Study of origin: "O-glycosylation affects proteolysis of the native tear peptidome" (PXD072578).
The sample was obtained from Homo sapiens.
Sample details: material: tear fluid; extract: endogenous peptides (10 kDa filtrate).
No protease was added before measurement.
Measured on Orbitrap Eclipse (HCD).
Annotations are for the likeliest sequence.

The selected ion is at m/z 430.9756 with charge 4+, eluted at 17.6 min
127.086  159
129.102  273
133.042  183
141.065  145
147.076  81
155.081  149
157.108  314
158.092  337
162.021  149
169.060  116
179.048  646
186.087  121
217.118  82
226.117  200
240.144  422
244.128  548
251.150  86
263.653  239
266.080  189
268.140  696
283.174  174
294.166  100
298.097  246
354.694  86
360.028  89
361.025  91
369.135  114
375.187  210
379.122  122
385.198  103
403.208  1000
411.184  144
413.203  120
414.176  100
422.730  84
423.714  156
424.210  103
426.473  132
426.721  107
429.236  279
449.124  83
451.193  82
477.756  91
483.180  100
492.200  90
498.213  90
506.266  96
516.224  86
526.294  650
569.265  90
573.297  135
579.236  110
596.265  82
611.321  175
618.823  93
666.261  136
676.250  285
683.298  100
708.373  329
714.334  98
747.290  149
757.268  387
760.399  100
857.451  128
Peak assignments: {"y1": 147.076, "y2": 244.128, "y5": 526.294, "y5++": 263.653, "y7": 760.399, "y8": 857.451, "y8++": 429.236, "y9++": 477.756, "y10++": 506.266, "y12++": 618.823, "b2": 186.087, "y2-H2O": 226.117, "b2-NH3": 169.060, "b8-H2O++": 375.187, "b9-H2O++": 423.714, "b9-NH3++": 424.210, "a2": 158.092, "prec-H2O++++": 426.473, "prec-NH3++++": 426.721, "int. PGK": 283.174}
Proposed sequence: QGGNKPQGPPPHPGKPQ (confidence 98%)
Chemical formula: C75H117N25O22; Mass error: -4.2 ppm; Matched intensity: 32%; Species: Homo sapiens